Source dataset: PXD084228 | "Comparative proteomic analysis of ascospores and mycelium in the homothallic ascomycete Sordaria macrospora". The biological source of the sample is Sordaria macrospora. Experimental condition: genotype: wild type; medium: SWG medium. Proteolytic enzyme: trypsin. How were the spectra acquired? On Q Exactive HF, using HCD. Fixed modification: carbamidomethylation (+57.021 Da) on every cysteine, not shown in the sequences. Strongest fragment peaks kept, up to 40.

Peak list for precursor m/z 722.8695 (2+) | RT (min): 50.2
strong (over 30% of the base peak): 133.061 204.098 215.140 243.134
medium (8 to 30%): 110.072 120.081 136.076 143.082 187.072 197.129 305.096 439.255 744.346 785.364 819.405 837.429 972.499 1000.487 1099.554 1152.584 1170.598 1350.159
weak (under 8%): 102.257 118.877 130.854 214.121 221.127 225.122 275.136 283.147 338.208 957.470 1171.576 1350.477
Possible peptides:
1. ELITWGHYVAAAN: confident, 99%
PTMs: none
Elemental formula: C67H97N17O19
Calculated monoisotopic mass: 1443.7147 Da
Share of listed intensity explained: 79%
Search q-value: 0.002
From protein: Pyruvate decarboxylase (SMACR_03633, A0A8S9A2M8)
Location: 359-371
Protein's organism: Sordaria macrospora
Neutral mass: 1443.724 Da
Specificity: one end was not made by the enzyme
Residues whose order the peaks leave open: E1-L2, I3-H7
Identified fragments: y1 = 133.061, a2 = 215.140, b2 = 243.134, y2 = 204.098, y2-NH3 = 187.072, imm Y = 136.076, b9 = 1099.554, imm H = 110.072, b10 = 1170.598, b8 = 1000.487, y8-NH3 = 785.364, b7-H2O = 819.405, internal AA = 143.082, b10-H2O = 1152.584, b4-H2O = 439.255, b7 = 837.429, a8 = 972.499, b2-H2O = 225.122, b3-H2O = 338.208, y3 = 275.136, internal AAA = 214.121